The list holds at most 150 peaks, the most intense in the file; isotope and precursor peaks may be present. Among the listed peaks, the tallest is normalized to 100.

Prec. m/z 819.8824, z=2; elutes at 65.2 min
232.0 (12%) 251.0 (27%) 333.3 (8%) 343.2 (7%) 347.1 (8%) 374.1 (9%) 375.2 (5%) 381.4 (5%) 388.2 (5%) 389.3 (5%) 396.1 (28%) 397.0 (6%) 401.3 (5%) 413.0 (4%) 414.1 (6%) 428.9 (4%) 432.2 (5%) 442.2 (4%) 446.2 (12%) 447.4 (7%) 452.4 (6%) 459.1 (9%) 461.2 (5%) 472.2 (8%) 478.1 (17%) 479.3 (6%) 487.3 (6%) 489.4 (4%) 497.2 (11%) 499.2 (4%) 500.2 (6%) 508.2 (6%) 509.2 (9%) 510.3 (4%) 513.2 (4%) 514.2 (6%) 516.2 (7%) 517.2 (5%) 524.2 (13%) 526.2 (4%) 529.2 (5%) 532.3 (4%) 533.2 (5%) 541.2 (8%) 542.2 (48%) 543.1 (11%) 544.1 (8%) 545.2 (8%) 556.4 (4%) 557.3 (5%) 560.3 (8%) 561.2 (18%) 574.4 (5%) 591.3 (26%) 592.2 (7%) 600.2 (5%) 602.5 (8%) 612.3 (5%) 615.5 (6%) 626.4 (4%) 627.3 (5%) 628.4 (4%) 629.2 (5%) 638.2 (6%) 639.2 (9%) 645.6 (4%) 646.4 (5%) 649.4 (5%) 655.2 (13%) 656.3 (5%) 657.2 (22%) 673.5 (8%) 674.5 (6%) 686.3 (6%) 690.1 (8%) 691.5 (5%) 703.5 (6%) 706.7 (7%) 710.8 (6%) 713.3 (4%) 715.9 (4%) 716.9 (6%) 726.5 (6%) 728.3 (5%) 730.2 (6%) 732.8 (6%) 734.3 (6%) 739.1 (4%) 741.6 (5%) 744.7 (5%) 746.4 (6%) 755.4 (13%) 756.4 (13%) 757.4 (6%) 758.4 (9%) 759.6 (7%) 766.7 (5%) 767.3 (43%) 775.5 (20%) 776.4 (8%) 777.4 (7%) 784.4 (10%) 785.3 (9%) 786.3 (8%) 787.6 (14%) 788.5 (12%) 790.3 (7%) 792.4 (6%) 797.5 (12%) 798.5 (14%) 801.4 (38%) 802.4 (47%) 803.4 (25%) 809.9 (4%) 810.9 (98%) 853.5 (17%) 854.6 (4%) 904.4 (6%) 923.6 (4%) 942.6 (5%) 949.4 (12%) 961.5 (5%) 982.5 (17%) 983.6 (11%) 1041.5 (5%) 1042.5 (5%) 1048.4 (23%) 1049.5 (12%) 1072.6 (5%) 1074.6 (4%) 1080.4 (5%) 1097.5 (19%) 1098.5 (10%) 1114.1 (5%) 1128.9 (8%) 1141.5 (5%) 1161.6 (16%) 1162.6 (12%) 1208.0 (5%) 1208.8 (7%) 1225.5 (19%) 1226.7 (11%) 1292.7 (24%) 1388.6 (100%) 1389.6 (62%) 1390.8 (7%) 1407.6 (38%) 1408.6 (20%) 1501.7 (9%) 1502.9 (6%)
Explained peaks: y(2) 232.0, b(2) 251.0, y(3) 347.1, b(3)-18 396.1, b(3)-18 M+1 397.0, y(4)-17 461.2, y(4) 478.1, y(4) M+1 479.3, a(4) 514.2, b(4)-18 524.2, b(4) 542.2, b(4) M+1 543.1, y(5) 591.3, y(5) M+1 592.2, a(5) 629.2, b(5)-18 639.2, b(5) 657.2, prec-18^2 810.9, y(7) 853.5, y(7) M+1 854.6, b(7) 949.4, y(8) 982.5, y(8) M+1 983.6, b(8) 1048.4, b(8) M+1 1049.5, y(9) 1097.5, y(9) M+1 1098.5, b(9) 1161.6, b(9) M+1 1162.6, y(10) 1225.5, b(10) 1292.7, y(11) 1388.6, y(11) M+1 1389.6, b(11) 1407.6, b(11) M+1 1408.6, y(12) 1501.7, y(12) M+1 1502.9
Proposed sequence: HLYQDEYVIMN[+0.9840]GR
Assignment confidence: 99%
Alternatives: none found
Modifications: deamidation on N11; Chemical formula: C72H107N19O23S; Error: -0.3 ppm; Bonds covered: 11 of 12; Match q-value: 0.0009; Organism: Thermaerobacillus caldiproteolyticus; Stretches of unproven order: G12-R13

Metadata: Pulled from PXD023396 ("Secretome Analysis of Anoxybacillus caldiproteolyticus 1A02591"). Species of origin: Thermaerobacillus caldiproteolyticus. Secreted proteases of a thermophilic deep-sea hydrothermal vent bacterium were surveyed to understand its role in organic nitrogen degradation. The strain was grown in casein medium and the culture supernatant proteome was analysed in a single run. Proteolysis: trypsin. Instrument: LTQ Orbitrap Elite (fragmentation by CID). Fragments were measured at unit resolution, so match them within 0.5 m/z.